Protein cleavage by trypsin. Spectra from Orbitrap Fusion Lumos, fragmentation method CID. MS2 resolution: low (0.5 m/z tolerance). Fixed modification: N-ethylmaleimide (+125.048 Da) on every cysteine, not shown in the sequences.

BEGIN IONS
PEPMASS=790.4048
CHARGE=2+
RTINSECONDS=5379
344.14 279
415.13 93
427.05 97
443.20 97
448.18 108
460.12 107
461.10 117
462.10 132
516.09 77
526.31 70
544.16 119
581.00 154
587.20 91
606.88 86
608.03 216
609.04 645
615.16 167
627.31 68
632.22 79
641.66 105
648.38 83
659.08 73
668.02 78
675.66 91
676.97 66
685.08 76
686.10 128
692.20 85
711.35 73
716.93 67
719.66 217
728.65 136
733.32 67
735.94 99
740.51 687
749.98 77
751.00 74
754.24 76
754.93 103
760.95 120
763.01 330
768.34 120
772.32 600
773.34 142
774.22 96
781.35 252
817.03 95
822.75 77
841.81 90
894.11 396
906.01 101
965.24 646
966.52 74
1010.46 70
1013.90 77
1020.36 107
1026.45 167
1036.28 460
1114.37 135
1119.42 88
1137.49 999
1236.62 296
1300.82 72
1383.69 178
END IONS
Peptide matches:
- VPFVTAAMDTVTEAK, 99%
Explained intensity: 54%
Backbone bonds with an ion: 10 of 14
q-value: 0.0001
Precursor neutral mass: 1578.795 Da
Peak annotations: y11+ 1137.49 | y14++ 740.51 | y9+ 965.24 | y10+ 1036.28 | y8+ 894.11 | y7+ 763.01 | y12+ 1236.62 | b3+ 344.14 | p-H2O++ 781.35 | y13+ 1383.69 | b6+ 615.16 | b11-H2O+ 1114.37 | b7+ 686.10 | b5+ 544.16 | y4+ 448.18 | b4+ 443.20 | a4+ 415.13 | a6+ 587.20 | y11-H2O+ 1119.42 | y13++ 692.20 | y6+ 648.38 | b7-H2O+ 668.02 | a5+ 516.09 | b5-H2O+ 526.31